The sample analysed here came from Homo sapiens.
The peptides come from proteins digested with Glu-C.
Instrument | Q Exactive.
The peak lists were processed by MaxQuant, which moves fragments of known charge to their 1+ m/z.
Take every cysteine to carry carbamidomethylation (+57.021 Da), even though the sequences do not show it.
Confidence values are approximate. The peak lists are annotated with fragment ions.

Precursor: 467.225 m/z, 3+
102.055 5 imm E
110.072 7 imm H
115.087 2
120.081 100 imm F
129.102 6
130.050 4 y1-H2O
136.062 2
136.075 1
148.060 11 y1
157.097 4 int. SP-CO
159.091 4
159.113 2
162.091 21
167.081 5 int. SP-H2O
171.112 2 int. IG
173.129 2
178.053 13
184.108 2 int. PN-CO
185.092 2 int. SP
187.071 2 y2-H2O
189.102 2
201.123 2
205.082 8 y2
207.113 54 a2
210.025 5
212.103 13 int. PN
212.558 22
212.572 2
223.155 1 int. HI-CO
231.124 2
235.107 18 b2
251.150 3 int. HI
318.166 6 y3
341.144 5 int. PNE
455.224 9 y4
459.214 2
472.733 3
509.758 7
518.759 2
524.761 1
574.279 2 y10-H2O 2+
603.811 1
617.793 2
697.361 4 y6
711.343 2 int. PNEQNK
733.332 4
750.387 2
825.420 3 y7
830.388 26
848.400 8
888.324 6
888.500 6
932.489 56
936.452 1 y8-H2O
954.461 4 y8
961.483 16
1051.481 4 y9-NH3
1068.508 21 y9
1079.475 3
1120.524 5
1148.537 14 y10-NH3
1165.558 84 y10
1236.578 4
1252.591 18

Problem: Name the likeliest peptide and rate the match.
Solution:
1. FSPNEQNKHIGE [99%]

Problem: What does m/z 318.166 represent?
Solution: The identity of the m/z 318.166 peak is y3: the last 3 residues (IGE), charge 1+.

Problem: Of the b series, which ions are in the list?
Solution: b2.

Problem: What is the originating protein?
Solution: Glutamyl endopeptidase (sspA, P0C1U8, Staphylococcus aureus), residues 167 to 178.

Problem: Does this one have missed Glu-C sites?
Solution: 1 (after E5).